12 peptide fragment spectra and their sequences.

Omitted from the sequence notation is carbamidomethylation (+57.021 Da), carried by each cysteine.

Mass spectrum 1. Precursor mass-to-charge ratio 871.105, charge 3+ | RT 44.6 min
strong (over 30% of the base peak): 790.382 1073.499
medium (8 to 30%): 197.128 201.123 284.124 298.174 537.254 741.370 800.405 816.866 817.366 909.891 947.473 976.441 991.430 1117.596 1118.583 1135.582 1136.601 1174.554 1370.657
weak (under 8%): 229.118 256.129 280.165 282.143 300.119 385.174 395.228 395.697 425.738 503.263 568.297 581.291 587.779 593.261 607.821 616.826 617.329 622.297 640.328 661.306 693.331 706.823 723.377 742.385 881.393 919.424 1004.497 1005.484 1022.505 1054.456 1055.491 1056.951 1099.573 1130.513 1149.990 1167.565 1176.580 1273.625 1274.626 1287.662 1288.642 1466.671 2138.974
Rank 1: [+42.0106]-DIVMTQTPLSLPVTPGEPASISCR (90%)
Monoisotopic mass: 2610.3033 Da | Cleavages seen: 10 of 23 | Stretches of unproven order: D1-S10, S20-R24
Peak identities:
| m/z | ion |
|---|---|
| 622.297 | y5 |
| 693.331 | y6 |
| 790.382 | y7 |
| 395.697 | y7 2+ |
| 919.424 | y8 |
| 976.441 | y9 |
| 1073.499 | y10 |
| 537.254 | y10 2+ |
| 1174.554 | y11 |
| 587.779 | y11 2+ |
| 1273.625 | y12 |
| 1370.657 | y13 |
| 742.385 | y14 2+ |
| 1055.491 | y10-H2O |
| 197.128 | internal PV |
| 201.123 | internal LS |
| 256.129 | internal TPG |
| 280.165 | internal PLS-H2O |
| 284.124 | internal PGE |
| 298.174 | internal PLS |
| 395.228 | internal PVTP |
| 581.291 | internal PVTPGE |
| 1274.626 | y12 isotope |

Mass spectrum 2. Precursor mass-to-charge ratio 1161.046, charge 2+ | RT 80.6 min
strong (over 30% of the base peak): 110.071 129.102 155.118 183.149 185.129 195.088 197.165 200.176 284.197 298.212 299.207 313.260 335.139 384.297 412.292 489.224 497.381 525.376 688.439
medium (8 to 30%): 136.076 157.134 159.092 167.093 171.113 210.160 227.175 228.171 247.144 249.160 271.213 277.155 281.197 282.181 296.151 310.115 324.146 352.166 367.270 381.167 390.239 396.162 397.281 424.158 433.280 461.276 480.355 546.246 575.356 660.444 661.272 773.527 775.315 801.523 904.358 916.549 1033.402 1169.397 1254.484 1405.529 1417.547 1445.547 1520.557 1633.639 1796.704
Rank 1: KVALLYLDNEEEENDGHWF (99%)
Monoisotopic mass: 2320.0648 Da | Cleavages seen: 14 of 18 | Stretches of unproven order: K1-V2, N9-E11, W18-F19
Peak identities:
| m/z | ion |
|---|---|
| 352.166 | y2 |
| 489.224 | y3 |
| 546.246 | y4 |
| 661.272 | y5 |
| 775.315 | y6 |
| 904.358 | y7 |
| 1033.402 | y8 |
| 1405.529 | y11 |
| 1520.557 | y12 |
| 1633.639 | y13 |
| 1796.704 | y14 |
| 228.171 | b2 |
| 299.207 | b3 |
| 412.292 | b4 |
| 525.376 | b5 |
| 688.439 | b6 |
| 801.523 | b7 |
| 916.549 | b8 |
| 210.160 | b2-H2O |
| 281.197 | b3-H2O |
| 282.181 | b3-NH3 |
| 200.176 | a2 |
| 271.213 | a3 |
| 384.297 | a4 |
| 497.381 | a5 |
| 660.444 | a6 |
| 773.527 | a7 |
| 157.134 | internal AL-CO |
| 167.093 | internal GH-CO |
| 171.113 | internal VA |
| 185.129 | internal AL |
| 195.088 | internal GH |
| 227.175 | internal LL |
| 249.160 | internal LY-CO |
| 277.155 | internal LY |
| 284.197 | internal VAL |
| 296.151 | internal HW-CO |
| 298.212 | internal ALL |
| 310.115 | internal DGH |
| 324.146 | internal HW |
| 381.167 | internal GHW |
| 390.239 | internal LLY |
| 397.281 | internal VALL |
| 424.158 | internal NDGH |
| 461.276 | internal ALLY |
| 110.071 | immonium H |
| 136.076 | immonium Y |
| 159.092 | immonium W |

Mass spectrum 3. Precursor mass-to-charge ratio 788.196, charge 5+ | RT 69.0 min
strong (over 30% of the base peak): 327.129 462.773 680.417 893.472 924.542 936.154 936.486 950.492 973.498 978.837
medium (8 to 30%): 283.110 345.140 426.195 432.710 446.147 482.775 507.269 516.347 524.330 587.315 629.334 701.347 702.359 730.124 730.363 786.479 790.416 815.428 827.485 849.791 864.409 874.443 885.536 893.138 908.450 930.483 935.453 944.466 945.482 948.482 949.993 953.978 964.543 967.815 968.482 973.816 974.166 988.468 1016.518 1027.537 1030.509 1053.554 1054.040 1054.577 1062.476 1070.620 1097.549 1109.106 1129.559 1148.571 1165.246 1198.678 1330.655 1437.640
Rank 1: DQTVSDNELQEMSNQGSKYVNKEIQNAVNGVKQIK via the M+1 peak (85%); alternatively something else (15%)
Monoisotopic mass: 3934.9331 Da | Cleavages seen: 12 of 34 | Stretches of unproven order: D1-T3, V4-D6, N7-E8, M12-Q15, G16-I24, N26-A27, N29-V31, K32-K35
Peak identities:
| m/z | ion |
|---|---|
| 516.347 | y4 |
| 786.479 | y7 |
| 885.536 | y8 |
| 1070.620 | y10 |
| 1198.678 | y11 |
| 1109.106 | y20 2+ |
| 893.138 | y24 3+ |
| 936.154 | y25 3+ |
| 978.837 | y26 3+ |
| 1016.518 | y27 3+ |
| 1097.549 | y29 3+ |
| 345.140 | b3 |
| 964.543 | y17-NH3 2+ |
| 327.129 | b3-H2O |
| 426.195 | b4-H2O |
| 446.147 | internal SDNE |
| 893.472 | y24 3+ isotope |
| 936.486 | y25 3+ isotope |

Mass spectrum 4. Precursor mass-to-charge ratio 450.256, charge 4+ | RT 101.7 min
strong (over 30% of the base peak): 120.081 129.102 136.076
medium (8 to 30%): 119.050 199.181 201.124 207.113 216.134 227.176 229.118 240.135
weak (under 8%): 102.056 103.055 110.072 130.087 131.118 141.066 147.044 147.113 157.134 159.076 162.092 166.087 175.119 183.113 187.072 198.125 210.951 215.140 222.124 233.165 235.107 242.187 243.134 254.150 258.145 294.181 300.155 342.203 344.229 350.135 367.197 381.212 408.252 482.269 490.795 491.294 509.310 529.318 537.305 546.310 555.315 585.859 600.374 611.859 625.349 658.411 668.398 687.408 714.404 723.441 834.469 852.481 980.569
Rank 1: YADLLLEKETLKSKF (99%)
Monoisotopic mass: 1796.9924 Da | Cleavages seen: 12 of 14 | Stretches of unproven order: Y1-A2, T10-L11
Peak identities:
| m/z | ion |
|---|---|
| 166.087 | y1 |
| 294.181 | y2 |
| 381.212 | y3 |
| 509.310 | y4 |
| 723.441 | y6 |
| 852.481 | y7 |
| 980.569 | y8 |
| 490.795 | y8 2+ |
| 555.315 | y9 2+ |
| 611.859 | y10 2+ |
| 668.398 | y11 2+ |
| 235.107 | b2 |
| 350.135 | b3 |
| 491.294 | y4-H2O |
| 834.469 | y7-H2O |
| 546.310 | y9-H2O 2+ |
| 207.113 | a2 |
| 159.076 | internal AD-CO |
| 187.072 | internal AD |
| 198.125 | internal KS-H2O |
| 199.181 | internal LL-CO |
| 201.124 | internal DL-CO |
| 215.140 | internal TL |
| 216.134 | internal KS |
| 227.176 | internal LL |
| 229.118 | internal DL |
| 240.135 | internal EK-H2O |
| 242.187 | internal LK |
| 243.134 | internal LE |
| 258.145 | internal EK |
| 300.155 | internal ADL |
| 342.203 | internal DLL |
| 344.229 | internal KSK |
| 102.056 | immonium E |
| 120.081 | immonium F |
| 136.076 | immonium Y |

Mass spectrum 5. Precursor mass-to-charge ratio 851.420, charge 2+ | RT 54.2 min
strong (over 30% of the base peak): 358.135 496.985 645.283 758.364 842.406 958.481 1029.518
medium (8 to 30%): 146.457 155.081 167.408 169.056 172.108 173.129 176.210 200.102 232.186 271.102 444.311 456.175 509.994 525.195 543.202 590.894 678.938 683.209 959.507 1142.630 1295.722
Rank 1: QATDGSLASILSSLSHD (90%)
Monoisotopic mass: 1700.8217 Da | Cleavages seen: 7 of 16 | Stretches of unproven order: Q1-A2, T3-L7, S9-I10, S12-L14, H16-D17
Peak identities:
| m/z | ion |
|---|---|
| 271.102 | y2 |
| 358.135 | y3 |
| 645.283 | y6 |
| 758.364 | y7 |
| 958.481 | y9 |
| 1029.518 | y10 |
| 200.102 | b2 |
| 456.175 | b5-NH3 |
| 543.202 | b6-NH3 |
| 172.108 | a2 |
| 842.406 | precursor-H2O 2+ |

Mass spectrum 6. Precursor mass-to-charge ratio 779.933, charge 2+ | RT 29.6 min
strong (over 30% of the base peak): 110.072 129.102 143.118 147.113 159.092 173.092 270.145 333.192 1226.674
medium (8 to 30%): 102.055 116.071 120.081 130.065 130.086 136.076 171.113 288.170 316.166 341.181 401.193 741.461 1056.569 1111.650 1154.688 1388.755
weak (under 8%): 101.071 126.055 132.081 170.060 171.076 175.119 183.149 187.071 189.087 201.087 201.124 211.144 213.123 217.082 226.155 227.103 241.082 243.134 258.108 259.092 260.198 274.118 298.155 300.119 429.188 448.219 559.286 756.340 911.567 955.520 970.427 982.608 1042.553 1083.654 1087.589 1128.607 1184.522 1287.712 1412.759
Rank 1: AVTSILRVAAEDWK (99%)
Monoisotopic mass: 1557.8515 Da | Cleavages seen: 9 of 13 | Stretches of unproven order: A1-V2, S4-I5, L6-R7, V8-A9
Peak identities:
| m/z | ion |
|---|---|
| 147.113 | y1 |
| 333.192 | y2 |
| 448.219 | y3 |
| 1087.589 | y9 |
| 1287.712 | y11 |
| 1388.755 | y12 |
| 171.113 | b2 |
| 741.461 | b7 |
| 911.567 | b9 |
| 982.608 | b10 |
| 1111.650 | b11 |
| 1226.674 | b12 |
| 1412.759 | b13 |
| 129.102 | y1-H2O |
| 130.086 | y1-NH3 |
| 316.166 | y2-NH3 |
| 401.193 | y7-NH3 2+ |
| 341.181 | b4-H2O |
| 143.118 | a2 |
| 1083.654 | a11 |
| 171.076 | internal TS-H2O |
| 173.092 | internal AE-CO |
| 189.087 | internal TS |
| 201.087 | internal AE |
| 201.124 | internal VT |
| 102.055 | immonium E |
| 159.092 | immonium W |

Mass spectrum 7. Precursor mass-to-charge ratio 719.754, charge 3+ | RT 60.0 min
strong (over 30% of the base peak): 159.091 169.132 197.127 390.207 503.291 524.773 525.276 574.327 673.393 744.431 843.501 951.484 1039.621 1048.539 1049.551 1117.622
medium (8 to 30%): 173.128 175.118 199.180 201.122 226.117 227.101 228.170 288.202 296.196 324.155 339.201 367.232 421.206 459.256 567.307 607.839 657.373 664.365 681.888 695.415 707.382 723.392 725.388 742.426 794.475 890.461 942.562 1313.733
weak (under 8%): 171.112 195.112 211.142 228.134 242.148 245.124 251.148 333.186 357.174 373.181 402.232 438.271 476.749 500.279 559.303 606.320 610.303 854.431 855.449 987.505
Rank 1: VKPLQVEPPEPVVAVALGASR via the M+1 peak (90%)
Monoisotopic mass: 2155.2365 Da | Cleavages seen: 12 of 20 | Stretches of unproven order: V1-K2, P3-E7, P8-E10, A19-S20
Peak identities:
| m/z | ion |
|---|---|
| 175.118 | y1 |
| 333.186 | y3 |
| 390.207 | y4 |
| 503.291 | y5 |
| 574.327 | y6 |
| 673.393 | y7 |
| 744.431 | y8 |
| 843.501 | y9 |
| 942.562 | y10 |
| 1039.621 | y11 |
| 681.888 | y14 2+ |
| 228.170 | b2 |
| 794.475 | b7 |
| 1117.622 | b10 |
| 607.839 | b11 2+ |
| 1313.733 | b12 |
| 657.373 | b12 2+ |
| 742.426 | b14 2+ |
| 245.124 | y2-NH3 |
| 373.181 | y4-NH3 |
| 211.142 | b2-NH3 |
| 169.132 | internal PV-CO |
| 171.112 | internal VA |
| 195.112 | internal PP |
| 197.127 | internal PV |
| 227.101 | internal EP |
| 228.134 | internal QV |
| 242.148 | internal LQ |
| 296.196 | internal PVV |
| 324.155 | internal EPP |
| 339.201 | internal PLQ |
| 357.174 | internal QVE |
| 367.232 | internal PVVA |
| 421.206 | internal PPEP |
| 438.271 | internal PLQV |
| 567.307 | internal PLQVE |
| 664.365 | internal PLQVEP |

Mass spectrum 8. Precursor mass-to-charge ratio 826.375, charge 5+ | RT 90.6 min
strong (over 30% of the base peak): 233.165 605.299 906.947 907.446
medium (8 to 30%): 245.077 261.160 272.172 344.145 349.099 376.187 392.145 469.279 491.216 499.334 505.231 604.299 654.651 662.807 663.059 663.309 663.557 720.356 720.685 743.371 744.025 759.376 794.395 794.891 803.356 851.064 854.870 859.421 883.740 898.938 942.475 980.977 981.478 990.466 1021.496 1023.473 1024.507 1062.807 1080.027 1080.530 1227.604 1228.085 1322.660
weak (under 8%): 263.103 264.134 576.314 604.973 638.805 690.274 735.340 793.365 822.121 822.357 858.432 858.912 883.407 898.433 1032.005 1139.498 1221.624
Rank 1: RIFDEVM[+15.9949]GCFSDSPPQSPTFPEAGHTSLYDEDKVPR (90%)
Monoisotopic mass: 4126.8677 Da | Cleavages seen: 12 of 35 | Stretches of unproven order: R1-M7, G8-S17, P18-T19, A23-H25, S27-L28, D30-D32, K33-V34, P35-R36
Peak identities:
| m/z | ion |
|---|---|
| 272.172 | y2 |
| 499.334 | y4 |
| 858.432 | y7 |
| 1021.496 | y8 |
| 1221.624 | y10 |
| 1322.660 | y11 |
| 794.395 | y14 2+ |
| 858.912 | y15 2+ |
| 605.299 | y16 3+ |
| 980.977 | y17 2+ |
| 1080.027 | y19 2+ |
| 720.356 | y19 3+ |
| 907.446 | b7 |
| 898.433 | y16-H2O 2+ |
| 898.938 | y16-NH3 2+ |
| 743.371 | b6-NH3 |
| 344.145 | internal DEV |
| 376.187 | internal IFD |
| 392.145 | internal FDE |
| 491.216 | internal FDEV |
| 505.231 | internal IFDE |
| 720.685 | y19 3+ isotope |
| 794.891 | y14 2+ isotope |
| 981.478 | y17 2+ isotope |
| 1080.530 | y19 2+ isotope |

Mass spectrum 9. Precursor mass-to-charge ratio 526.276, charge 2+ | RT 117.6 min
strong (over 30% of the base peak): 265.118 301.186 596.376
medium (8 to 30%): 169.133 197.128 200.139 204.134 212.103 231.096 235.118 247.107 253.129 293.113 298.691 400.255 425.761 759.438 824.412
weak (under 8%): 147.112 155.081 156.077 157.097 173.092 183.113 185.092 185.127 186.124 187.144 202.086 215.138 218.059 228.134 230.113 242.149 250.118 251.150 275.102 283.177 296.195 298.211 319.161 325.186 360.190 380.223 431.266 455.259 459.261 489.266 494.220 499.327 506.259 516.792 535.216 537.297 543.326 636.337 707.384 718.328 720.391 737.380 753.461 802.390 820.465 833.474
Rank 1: EYYPVVPGK (99%)
Monoisotopic mass: 1050.5386 Da | Cleavages seen: 7 of 8 | Stretches of unproven order: E1-Y2
Peak identities:
| m/z | ion |
|---|---|
| 147.112 | y1 |
| 204.134 | y2 |
| 301.186 | y3 |
| 400.255 | y4 |
| 499.327 | y5 |
| 596.376 | y6 |
| 298.691 | y6 2+ |
| 759.438 | y7 |
| 380.223 | y7 2+ |
| 293.113 | b2 |
| 186.124 | y2-H2O |
| 283.177 | y3-H2O |
| 275.102 | b2-H2O |
| 535.216 | b4-H2O |
| 265.118 | a2 |
| 155.081 | internal PG |
| 169.133 | internal PV-CO |
| 197.128 | internal PV |
| 296.195 | internal PVV |
| 360.190 | internal YPV |
| 459.261 | internal YPVV |

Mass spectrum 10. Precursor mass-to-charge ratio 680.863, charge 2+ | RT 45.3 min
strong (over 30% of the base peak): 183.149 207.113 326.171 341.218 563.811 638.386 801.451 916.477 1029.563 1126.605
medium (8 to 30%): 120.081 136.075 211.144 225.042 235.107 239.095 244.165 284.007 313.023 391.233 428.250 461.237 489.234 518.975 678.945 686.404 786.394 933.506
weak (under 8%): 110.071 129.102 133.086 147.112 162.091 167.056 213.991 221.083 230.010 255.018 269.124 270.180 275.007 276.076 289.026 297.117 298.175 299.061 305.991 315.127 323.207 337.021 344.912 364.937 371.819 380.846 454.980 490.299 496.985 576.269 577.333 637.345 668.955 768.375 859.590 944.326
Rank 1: SFPLDYPLSPPK (99%)
Monoisotopic mass: 1359.7075 Da | Cleavages seen: 10 of 11 | Stretches of unproven order: P7-L8
Peak identities:
| m/z | ion |
|---|---|
| 147.112 | y1 |
| 244.165 | y2 |
| 341.218 | y3 |
| 428.250 | y4 |
| 638.386 | y6 |
| 801.451 | y7 |
| 916.477 | y8 |
| 1029.563 | y9 |
| 1126.605 | y10 |
| 563.811 | y10 2+ |
| 637.345 | y11 2+ |
| 235.107 | b2 |
| 129.102 | y1-H2O |
| 323.207 | y3-H2O |
| 207.113 | a2 |
| 183.149 | internal PL-CO |
| 211.144 | internal PL |
| 298.175 | internal PLS |
| 326.171 | internal PLD |
| 461.237 | internal YPLS |
| 489.234 | internal PLDY |
| 120.081 | immonium F |
| 136.075 | immonium Y |

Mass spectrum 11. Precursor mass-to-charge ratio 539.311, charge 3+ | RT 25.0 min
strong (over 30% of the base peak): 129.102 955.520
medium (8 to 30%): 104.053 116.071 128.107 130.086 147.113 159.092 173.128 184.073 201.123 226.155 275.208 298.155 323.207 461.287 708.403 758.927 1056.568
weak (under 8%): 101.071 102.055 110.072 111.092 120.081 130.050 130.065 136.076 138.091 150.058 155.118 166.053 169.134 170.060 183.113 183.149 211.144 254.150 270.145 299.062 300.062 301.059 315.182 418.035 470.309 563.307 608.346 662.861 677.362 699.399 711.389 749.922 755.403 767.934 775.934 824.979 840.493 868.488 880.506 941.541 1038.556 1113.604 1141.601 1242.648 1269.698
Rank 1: VTSILRVAAEDWKK (90%)
Monoisotopic mass: 1614.9093 Da | Cleavages seen: 6 of 13 | Stretches of unproven order: S3-I4, L5-D11
Peak identities:
| m/z | ion |
|---|---|
| 147.113 | y1 |
| 275.208 | y2 |
| 461.287 | y3 |
| 608.346 | y10 2+ |
| 708.403 | y12 2+ |
| 758.927 | y13 2+ |
| 201.123 | b2 |
| 129.102 | y1-H2O |
| 130.086 | y1-NH3 |
| 699.399 | y12-H2O 2+ |
| 749.922 | y13-H2O 2+ |
| 183.113 | b2-H2O |
| 270.145 | b3-H2O |
| 173.128 | a2 |
| 470.309 | internal SILR |
| 102.055 | immonium E |
| 159.092 | immonium W |

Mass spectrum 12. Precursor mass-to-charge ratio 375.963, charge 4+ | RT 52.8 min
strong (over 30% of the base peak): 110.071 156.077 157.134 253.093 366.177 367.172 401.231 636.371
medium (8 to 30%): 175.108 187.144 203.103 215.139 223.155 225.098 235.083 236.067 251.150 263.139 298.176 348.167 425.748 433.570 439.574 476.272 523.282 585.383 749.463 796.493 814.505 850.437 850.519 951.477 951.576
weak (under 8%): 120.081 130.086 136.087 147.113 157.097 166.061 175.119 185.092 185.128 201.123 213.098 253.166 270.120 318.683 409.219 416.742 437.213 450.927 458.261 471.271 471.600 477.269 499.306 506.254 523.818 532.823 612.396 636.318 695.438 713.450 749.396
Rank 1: ALDHITTLLRPGGH (99%)
Monoisotopic mass: 1499.8209 Da | Cleavages seen: 11 of 13 | Stretches of unproven order: T7-L8, L9-R10
Peak identities:
| m/z | ion |
|---|---|
| 156.077 | y1 |
| 213.098 | y2 |
| 270.120 | y3 |
| 367.172 | y4 |
| 318.683 | y6 2+ |
| 425.748 | y8 2+ |
| 476.272 | y9 2+ |
| 401.231 | y11 3+ |
| 439.574 | y12 3+ |
| 477.269 | y13 3+ |
| 185.128 | b2 |
| 437.213 | b4 |
| 416.742 | y8-H2O 2+ |
| 157.134 | a2 |
| 409.219 | a4 |
| 175.108 | internal TT-CO |
| 185.092 | internal TT-H2O |
| 187.144 | internal IT-CO |
| 203.103 | internal TT |
| 215.139 | internal IT |
| 223.155 | internal HI-CO |
| 225.098 | internal DH-CO |
| 251.150 | internal HI |
| 253.093 | internal DH |
| 366.177 | internal LDH |
| 110.071 | immonium H |

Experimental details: In terms of species, the sample is from Homo sapiens. The method of fragmentation was HCD.